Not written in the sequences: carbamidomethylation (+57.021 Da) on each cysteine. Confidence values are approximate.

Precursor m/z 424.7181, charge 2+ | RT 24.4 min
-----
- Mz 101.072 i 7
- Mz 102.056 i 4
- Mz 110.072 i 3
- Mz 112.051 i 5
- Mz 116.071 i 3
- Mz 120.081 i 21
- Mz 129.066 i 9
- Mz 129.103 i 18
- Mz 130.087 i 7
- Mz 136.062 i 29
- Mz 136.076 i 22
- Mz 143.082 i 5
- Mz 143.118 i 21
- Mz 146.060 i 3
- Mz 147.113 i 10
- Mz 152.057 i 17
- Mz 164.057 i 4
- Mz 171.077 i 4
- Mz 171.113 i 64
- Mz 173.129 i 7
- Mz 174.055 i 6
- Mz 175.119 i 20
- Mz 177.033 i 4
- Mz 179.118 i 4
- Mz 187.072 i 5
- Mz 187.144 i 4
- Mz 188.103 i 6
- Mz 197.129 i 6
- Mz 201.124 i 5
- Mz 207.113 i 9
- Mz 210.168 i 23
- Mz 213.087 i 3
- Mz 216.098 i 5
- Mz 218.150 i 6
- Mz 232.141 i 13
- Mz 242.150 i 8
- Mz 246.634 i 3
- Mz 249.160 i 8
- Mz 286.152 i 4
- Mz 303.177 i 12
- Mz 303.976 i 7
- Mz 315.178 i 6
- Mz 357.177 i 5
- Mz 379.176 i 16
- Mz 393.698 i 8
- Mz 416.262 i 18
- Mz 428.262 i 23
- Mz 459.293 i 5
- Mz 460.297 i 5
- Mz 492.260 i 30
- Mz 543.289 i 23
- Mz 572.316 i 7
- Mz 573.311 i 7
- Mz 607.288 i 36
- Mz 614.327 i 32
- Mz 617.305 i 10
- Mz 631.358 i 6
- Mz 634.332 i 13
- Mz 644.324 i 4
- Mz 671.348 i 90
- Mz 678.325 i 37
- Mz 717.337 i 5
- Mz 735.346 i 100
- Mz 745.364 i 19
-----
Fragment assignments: 175.12 [y1] | 232.14 [y2] | 379.18 [y3] | 492.26 [y4] | 246.63 [y4²⁺] | 607.29 [y5] | 678.33 [y6] | 735.35 [y7] | 171.11 [b2] | 242.15 [b3] | 357.18 [b4] | 315.18 [y3-CH4SO] | 428.26 [y4-CH4SO] | 543.29 [y5-CH4SO] | 614.33 [y6-CH4SO] | 671.35 [y7-CH4SO] | 717.34 [y7-H2O] | 143.12 [a2]
Suggested sequence: LGADLM(+15.99)GR
Confidence: 99%
Competing matches: none
Modified residues: oxidation on M6; Elemental formula: C34H61N11O12S; Monoisotopic mass: 847.4222 Da; Precursor error: -0.6 ppm; Explained intensity: 57%; Bond coverage: 7 of 7; Protein match: Adhesion G protein-coupled receptor L2 (Adgrl2, Q8JZZ7); Organism: Mus musculus; Measured neutral mass: 847.422 Da

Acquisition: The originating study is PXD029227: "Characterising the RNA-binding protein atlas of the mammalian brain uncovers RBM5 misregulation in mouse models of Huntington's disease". The sample was taken from Mus musculus. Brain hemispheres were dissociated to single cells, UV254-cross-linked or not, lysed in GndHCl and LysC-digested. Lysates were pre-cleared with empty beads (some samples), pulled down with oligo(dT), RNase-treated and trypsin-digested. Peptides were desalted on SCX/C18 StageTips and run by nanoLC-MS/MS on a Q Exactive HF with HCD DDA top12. Experimental condition: material: brain hemisphere dissociated cells; genotype: wild type (R6/2 littermate); treatment: UV cross-linked (254 nm); extract: oligo(dT) pull-down of RNA-bound peptides; method: Q Exactive HF, C18 nanoLC, DDA. The protein sample was treated with trypsin for digestion. MS2 fragmentation method: HCD.